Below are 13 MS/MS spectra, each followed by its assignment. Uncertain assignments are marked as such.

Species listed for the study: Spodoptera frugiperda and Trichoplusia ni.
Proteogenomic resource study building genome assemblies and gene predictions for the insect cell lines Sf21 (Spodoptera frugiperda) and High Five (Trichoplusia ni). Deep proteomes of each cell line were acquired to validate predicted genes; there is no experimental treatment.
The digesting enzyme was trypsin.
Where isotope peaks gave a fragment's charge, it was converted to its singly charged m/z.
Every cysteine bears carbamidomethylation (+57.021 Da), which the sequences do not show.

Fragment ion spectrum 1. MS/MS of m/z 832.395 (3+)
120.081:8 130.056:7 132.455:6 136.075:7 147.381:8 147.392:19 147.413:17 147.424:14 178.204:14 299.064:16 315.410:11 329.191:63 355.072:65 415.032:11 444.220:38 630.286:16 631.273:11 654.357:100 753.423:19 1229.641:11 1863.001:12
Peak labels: {"329.191": "y3", "444.220": "y4", "654.357": "y6", "753.423": "y7", "120.081": "imm(F)"}
Best hit: DSAENLFTSTSNPGSSFVPLN[Deamidated]GPR - 60%
Precursor neutral mass: 2494.163 Da

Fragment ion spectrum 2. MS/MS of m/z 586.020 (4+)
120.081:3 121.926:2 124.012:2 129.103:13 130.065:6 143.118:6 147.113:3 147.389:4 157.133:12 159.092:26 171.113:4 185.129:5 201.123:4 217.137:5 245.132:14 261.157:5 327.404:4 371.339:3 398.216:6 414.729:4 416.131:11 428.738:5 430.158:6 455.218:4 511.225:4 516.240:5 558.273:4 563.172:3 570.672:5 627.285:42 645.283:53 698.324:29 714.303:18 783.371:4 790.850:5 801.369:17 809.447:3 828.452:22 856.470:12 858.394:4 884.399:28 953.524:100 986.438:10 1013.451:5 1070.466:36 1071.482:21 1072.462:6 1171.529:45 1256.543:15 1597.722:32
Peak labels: {"147.113": "y1", "261.157": "y2", "398.216": "y3", "627.285": "y6", "698.324": "y7", "884.399": "y8", "1013.451": "y9", "1070.466": "y10", "1256.543": "y11", "714.303": "y13(2+)", "1597.722": "y15", "516.240": "b6", "645.283": "b7", "801.369": "b9", "129.103": "y1-18", "790.850": "y15-17(2+)", "783.371": "b9-18", "143.118": "int. GL-28", "171.113": "int. GL", "159.092": "imm(W)"}
Best hit: SKN[Deamidated]GGAEVGLGNWGEWAGGDHNK - 90%
Mods: deamidation on N3; Monoisotopic mass: 2340.0519 Da; Matched intensity: 51%; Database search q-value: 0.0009; Protein match: Glucosidase 2 subunit beta (LOC113496754, A0A7E5VUD8); Precursor neutral mass: 2340.051 Da

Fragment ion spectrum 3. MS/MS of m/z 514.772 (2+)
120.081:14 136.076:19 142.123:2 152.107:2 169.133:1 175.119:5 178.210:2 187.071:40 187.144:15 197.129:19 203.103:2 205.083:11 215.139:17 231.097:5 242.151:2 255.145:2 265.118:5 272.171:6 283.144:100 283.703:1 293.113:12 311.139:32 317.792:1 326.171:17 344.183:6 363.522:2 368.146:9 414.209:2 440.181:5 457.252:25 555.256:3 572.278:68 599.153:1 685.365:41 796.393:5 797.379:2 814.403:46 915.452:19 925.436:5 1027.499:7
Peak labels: {"175.119": "y1", "272.171": "y2", "457.252": "y4", "572.278": "y5", "685.365": "y6", "814.403": "y7", "915.452": "y8", "215.139": "b2", "344.183": "b3", "255.145": "y2-17", "796.393": "y7-18", "797.379": "y7-17", "197.129": "b2-18", "326.171": "b3-18", "187.144": "a2", "203.103": "int. TE-28", "231.097": "int. TE"}
Best hit: LTEIN[Deamidated]GQPR - 99%
Mods: deamidation on N5; Monoisotopic mass: 1027.5298 Da; Matched intensity: 52%; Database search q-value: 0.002; Precursor neutral mass: 1027.529 Da

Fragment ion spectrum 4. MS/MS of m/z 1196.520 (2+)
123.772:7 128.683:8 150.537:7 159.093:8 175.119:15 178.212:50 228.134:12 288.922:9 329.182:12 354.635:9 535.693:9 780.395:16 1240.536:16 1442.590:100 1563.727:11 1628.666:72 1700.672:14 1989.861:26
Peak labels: {"175.119": "y1", "780.395": "y6", "1240.536": "y10", "1442.590": "y12", "1628.666": "y13", "228.134": "b2", "329.182": "b3", "159.093": "imm(W)"}
Best hit: LNTFTDAWSDEESDLEFTDR at M+1 - 90%
Mods: none; Monoisotopic mass: 2390.0186 Da; Matched intensity: 63%; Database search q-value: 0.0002; Protein match: La-related protein 1-like (LOC113508673, A0A7E5X2W4); Precursor neutral mass: 2391.025 Da (M+1 peak)

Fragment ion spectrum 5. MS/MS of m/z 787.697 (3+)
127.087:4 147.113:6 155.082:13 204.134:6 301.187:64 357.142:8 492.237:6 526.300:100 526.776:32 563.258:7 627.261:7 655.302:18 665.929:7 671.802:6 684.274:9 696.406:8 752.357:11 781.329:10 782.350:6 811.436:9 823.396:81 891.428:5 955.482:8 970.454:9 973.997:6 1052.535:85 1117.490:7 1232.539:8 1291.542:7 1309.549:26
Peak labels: {"147.113": "y1", "204.134": "y2", "301.187": "y3", "526.300": "y6", "696.406": "y8", "811.436": "y9", "955.482": "y11", "1052.535": "y12", "526.776": "y12(2+)", "627.261": "b6", "684.274": "b7", "781.329": "b8", "1309.549": "b14", "563.258": "b6-64", "1291.542": "b14-18", "127.087": "int. GP-28", "155.082": "int. GP", "357.142": "int. PGSN[Deamidated]"}
Best hit: GDHGLM[Oxidation]GPPGTDGTPGSN[Deamidated]GIPGAPGK - 85%
Mods: oxidation on M6 and deamidation on N18; Monoisotopic mass: 2360.0703 Da; Matched intensity: 70%; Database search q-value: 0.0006; Protein match: Collagen alpha-1(IV) chain (LOC113501210, A0A7E5WBL6); Precursor neutral mass: 2360.069 Da

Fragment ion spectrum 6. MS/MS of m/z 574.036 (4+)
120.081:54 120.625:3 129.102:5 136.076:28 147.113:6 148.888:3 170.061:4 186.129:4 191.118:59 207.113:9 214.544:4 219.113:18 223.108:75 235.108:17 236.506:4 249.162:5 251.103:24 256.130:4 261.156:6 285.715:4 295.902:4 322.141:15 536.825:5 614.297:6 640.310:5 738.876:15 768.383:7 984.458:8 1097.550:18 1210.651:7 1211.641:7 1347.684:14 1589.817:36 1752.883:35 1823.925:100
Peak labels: {"147.113": "y1", "261.156": "y2", "768.383": "y6", "984.458": "y8", "1097.550": "y9", "1210.651": "y10", "1347.684": "y11", "738.876": "y12(2+)", "1589.817": "y13", "1752.883": "y14", "1823.925": "y15", "219.113": "b2", "129.102": "y1-18", "191.118": "a2", "207.113": "int. FS-28", "223.108": "int. SY-28", "235.108": "int. FS", "251.103": "int. SY", "322.141": "int. SYA", "120.081": "imm(F)", "136.076": "imm(Y)"}
Best hit: AFSYAYLEHLLTDKSEYNK at M+1 - 99%
Mods: none; Monoisotopic mass: 2291.1110 Da; Matched intensity: 90%; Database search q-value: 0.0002; Protein match: Ubiquitin thioesterase (LOC113497178, A0A7E5VVT6); Precursor neutral mass: 2292.115 Da (M+1 peak)

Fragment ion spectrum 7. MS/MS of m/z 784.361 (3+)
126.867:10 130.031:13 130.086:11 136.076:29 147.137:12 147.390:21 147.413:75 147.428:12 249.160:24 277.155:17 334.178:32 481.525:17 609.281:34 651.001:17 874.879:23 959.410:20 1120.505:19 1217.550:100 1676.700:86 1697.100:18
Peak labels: {"1120.505": "y9", "1217.550": "y10", "609.281": "y10(2+)", "1676.700": "y14", "959.410": "y17(2+)", "277.155": "b2", "334.178": "b3", "249.160": "a2", "136.076": "imm(Y)"}
Best hit: LYGVAVAPDSCPPAHSVCMYR at M+1 - 90%
Mods: only the fixed ones; Monoisotopic mass: 2349.0704 Da; Matched intensity: 61%; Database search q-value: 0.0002; Protein match: Nidogen-1 isoform X1 (LOC113497286, A0A7E5VWB2); Precursor neutral mass: 2350.061 Da (M+1 peak)

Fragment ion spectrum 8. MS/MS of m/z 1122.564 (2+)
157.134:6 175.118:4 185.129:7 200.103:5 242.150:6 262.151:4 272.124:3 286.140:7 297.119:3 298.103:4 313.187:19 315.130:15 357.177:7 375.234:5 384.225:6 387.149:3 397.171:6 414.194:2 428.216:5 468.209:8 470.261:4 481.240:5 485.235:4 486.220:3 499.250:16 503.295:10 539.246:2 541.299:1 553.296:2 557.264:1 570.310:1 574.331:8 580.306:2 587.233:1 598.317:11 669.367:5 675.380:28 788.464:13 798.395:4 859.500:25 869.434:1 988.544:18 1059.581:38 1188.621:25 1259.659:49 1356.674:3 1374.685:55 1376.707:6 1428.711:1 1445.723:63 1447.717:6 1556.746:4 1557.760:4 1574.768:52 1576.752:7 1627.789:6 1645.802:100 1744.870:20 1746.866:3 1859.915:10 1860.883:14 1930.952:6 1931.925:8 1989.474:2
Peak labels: {"175.118": "y1", "262.151": "y2", "375.234": "y3", "503.295": "y4", "574.331": "y5", "675.380": "y6", "788.464": "y7", "859.500": "y8", "988.544": "y9", "1059.581": "y10", "1188.621": "y11", "1259.659": "y12", "1374.685": "y13", "1445.723": "y14", "1574.768": "y15", "1645.802": "y16", "1744.870": "y17", "1859.915": "y18", "1930.952": "y19", "185.129": "b2", "313.187": "b3", "384.225": "b4", "499.250": "b5", "598.317": "b6", "798.395": "b8", "869.434": "b9", "1356.674": "y13-18", "1428.711": "y14-17", "1556.746": "y15-18", "1627.789": "y16-18", "481.240": "b5-18", "580.306": "b6-18", "157.134": "a2", "200.103": "int. QA", "242.150": "int. LQ", "272.124": "int. AEA", "286.140": "int. ADV", "315.130": "int. QAD", "357.177": "int. ADVA", "387.149": "int. AEAD", "428.216": "int. LQAD", "1557.760": "y15-18 M+1"}
Best hit: ALQADVAEADAEAEAITAQLSR at M+1 - 99%
Mods: none; Monoisotopic mass: 2242.1077 Da; Matched intensity: 88%; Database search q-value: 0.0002; Protein match: Epidermal growth factor receptor substrate 15-like 1 (LOC113501223, A0A7E5WBN4); Precursor neutral mass: 2243.113 Da (M+1 peak)

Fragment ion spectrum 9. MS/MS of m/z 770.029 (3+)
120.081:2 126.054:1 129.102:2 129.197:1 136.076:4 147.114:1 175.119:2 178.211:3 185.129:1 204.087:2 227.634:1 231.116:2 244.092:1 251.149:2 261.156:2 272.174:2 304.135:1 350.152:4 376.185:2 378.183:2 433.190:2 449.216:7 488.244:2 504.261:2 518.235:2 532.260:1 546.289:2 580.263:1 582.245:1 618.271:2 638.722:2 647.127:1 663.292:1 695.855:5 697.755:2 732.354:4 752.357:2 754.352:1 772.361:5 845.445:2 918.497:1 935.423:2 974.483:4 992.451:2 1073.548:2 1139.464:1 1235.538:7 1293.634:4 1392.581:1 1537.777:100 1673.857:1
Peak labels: {"147.114": "y1", "261.156": "y2", "376.185": "y3", "546.289": "y5", "732.354": "y7", "845.445": "y8", "974.483": "y9", "1073.548": "y10", "251.149": "b2", "772.361": "b7", "935.423": "b8", "992.451": "b9", "1235.538": "b11", "618.271": "b11(2+)", "129.102": "y1-18", "449.216": "b4-18", "754.352": "b7-18", "244.092": "int. GEG", "120.081": "imm(F)", "136.076": "imm(Y)"}
Best hit: HIDTASFYGNEVELGEGIN[Deamidated]NK - 90%; else HIDTASFYGNEVELGEGINN[Deamidated]K - 10%
Mods: deamidation on N19; Monoisotopic mass: 2307.0655 Da; Matched intensity: 27%; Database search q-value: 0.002; Protein match: Aldo-keto reductase AKR2E4-like (LOC113502911, A0A7E5WIE6); Precursor neutral mass: 2307.065 Da

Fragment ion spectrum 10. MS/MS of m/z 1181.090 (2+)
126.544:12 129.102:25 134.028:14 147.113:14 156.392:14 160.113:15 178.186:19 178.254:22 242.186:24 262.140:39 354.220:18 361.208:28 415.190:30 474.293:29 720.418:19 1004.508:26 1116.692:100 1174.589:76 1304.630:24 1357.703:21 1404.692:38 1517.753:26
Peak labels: {"147.113": "y1", "262.140": "y2", "361.208": "y3", "474.293": "y4", "1174.589": "y11", "1404.692": "y13", "242.186": "b2", "129.102": "y1-18"}
Best hit: LKEEVDELTEGIENTGELVDK at M+1 - 90%
Mods: none; Monoisotopic mass: 2359.1642 Da; Matched intensity: 43%; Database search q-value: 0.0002; Protein match: UPF0518 protein GF15501 isoform X1 (LOC113499151, A0A7E5W3T6); Precursor neutral mass: 2360.165 Da (M+1 peak)

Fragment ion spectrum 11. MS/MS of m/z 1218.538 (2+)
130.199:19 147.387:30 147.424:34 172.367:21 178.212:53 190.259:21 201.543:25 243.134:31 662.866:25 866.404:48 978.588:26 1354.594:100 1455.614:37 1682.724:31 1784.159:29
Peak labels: {"866.404": "y7", "1354.594": "y12", "1455.614": "y13", "243.134": "b2"}
Best hit: IESEYMNLTGQTSDSNEQFNK at M+1 - 60%
Precursor neutral mass: 2435.061 Da (M+1 peak)

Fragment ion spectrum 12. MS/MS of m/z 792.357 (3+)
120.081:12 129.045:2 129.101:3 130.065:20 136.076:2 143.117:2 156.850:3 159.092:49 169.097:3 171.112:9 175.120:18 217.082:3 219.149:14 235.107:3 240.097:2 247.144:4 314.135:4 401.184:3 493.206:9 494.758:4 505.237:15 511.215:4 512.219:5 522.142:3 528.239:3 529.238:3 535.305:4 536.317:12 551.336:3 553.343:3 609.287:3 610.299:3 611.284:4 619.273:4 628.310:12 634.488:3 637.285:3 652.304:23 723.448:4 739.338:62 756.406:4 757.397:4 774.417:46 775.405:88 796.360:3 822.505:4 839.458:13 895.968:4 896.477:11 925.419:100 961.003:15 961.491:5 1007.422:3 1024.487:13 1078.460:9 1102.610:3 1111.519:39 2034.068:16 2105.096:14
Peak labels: {"175.120": "y1", "505.237": "y4", "652.304": "y5", "739.338": "y6", "925.419": "y7", "1024.487": "y8", "1111.519": "y9", "247.144": "b2", "637.285": "b6", "1078.460": "b11", "619.273": "b6-18", "219.149": "a2", "609.287": "a6", "217.082": "int. DT", "235.107": "int. FS", "314.135": "int. DTP", "120.081": "imm(F)", "159.092": "imm(W)"}
Best hit: VFSSDTPTN[Deamidated]GAWSVWSFSQDR - 90%
Mods: deamidation on N9; Monoisotopic mass: 2374.0502 Da; Matched intensity: 51%; Protein match: Gem-associated protein 5-like (LOC113507272, A0A7E5WYK4); Precursor neutral mass: 2374.049 Da

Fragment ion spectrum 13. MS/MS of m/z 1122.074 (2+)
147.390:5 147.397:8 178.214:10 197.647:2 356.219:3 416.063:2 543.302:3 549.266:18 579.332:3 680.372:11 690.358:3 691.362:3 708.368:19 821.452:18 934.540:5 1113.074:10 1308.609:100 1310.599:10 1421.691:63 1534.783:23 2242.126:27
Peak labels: {"549.266": "y5", "1308.609": "y12", "1421.691": "y13", "1534.783": "y14", "356.219": "b3", "708.368": "b6", "821.452": "b7", "934.540": "b8", "690.358": "b6-18", "680.372": "a6", "1113.074": "precursor-17(2+)", "691.362": "b6-18 M+1"}
Best hit: EILTNHILPYAAELDGESTR at M+1 - 90%
Mods: none; Monoisotopic mass: 2241.1277 Da; Matched intensity: 80%; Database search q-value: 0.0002; Protein match: Proteasome activator complex subunit 4B-like (LOC113498779, A0A7E5W289); Precursor neutral mass: 2242.133 Da (M+1 peak)